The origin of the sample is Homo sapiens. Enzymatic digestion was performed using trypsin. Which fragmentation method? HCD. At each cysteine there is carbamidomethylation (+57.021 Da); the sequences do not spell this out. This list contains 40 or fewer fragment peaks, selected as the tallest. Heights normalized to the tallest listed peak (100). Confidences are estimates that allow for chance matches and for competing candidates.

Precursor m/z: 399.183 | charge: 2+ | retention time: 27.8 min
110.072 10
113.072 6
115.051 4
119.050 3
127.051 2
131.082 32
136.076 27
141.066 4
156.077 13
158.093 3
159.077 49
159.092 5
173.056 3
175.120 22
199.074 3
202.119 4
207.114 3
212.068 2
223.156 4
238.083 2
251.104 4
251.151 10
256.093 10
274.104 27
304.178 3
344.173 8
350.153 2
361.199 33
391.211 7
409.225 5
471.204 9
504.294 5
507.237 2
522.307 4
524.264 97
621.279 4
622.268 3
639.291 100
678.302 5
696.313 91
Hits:
#1 TGDYWR, probability 99%
Modified residues: none
Formula: C36H48N10O11
Calculated monoisotopic mass: 796.3504 Da
Matched intensity: 84%
Source protein: Carboxypeptidase D (CPD, O75976)
Residues: 828-833
Species: Homo sapiens
Precursor neutral mass: 796.351 Da
Annotation:
131.082: a2
136.076: immonium Y
141.066: b2-H2O
158.093: y1-NH3
159.077: b2
159.092: immonium W
173.056: int GD
175.120: y1
256.093: b3-H2O
274.104: b3
344.173: y2-NH3
350.153: int YW
361.199: y2
507.237: y3-NH3
524.264: y3
621.279: y4-H2O
622.268: y4-NH3
639.291: y4
678.302: y5-H2O
696.313: y5